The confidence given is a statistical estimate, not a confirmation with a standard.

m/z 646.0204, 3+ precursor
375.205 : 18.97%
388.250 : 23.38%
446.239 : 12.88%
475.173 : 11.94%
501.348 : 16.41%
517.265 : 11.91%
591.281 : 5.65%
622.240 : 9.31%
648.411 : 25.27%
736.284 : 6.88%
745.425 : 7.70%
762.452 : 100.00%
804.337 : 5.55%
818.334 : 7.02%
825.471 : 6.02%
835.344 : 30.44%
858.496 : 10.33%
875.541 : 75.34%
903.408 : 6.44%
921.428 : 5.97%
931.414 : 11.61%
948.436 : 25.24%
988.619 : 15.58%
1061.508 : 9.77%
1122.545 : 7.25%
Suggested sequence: VNFTEEDLLINFLAAVK
Posterior probability: 99%
Lower-ranked matches: none found
PTMs: none
Elemental formula: C90H142N20O27
Precursor mass error: +2.1 ppm
Cleavages seen: 8 of 16
Precursor neutral mass: 1935.039 Da
Order not fixed by the main ion series: V1-E5, E6-D7, A14-K17
Fragment matches: 388.25: y4 | 501.35: y5 +L | 648.41: y6 +F | 762.45: y7 +N | 875.54: y8 +I | 988.62: y9 +L | 591.28: b5 | 835.34: b7 +ED | 948.44: b8 +L | 1061.51: b9 +L | 745.43: y7-NH3 | 858.50: y8-NH3 | 818.33: b7-NH3 | 931.41: b8-NH3 | 375.21: internal INF | 446.24: internal NFLA

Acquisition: The sample comes from Arabidopsis thaliana. Sample details: strain: Col-0; time: 2.5 weeks growth; medium: soil, 16 hour photoperiod. Protein cleavage by trypsin. Spectrometer: Q Exactive.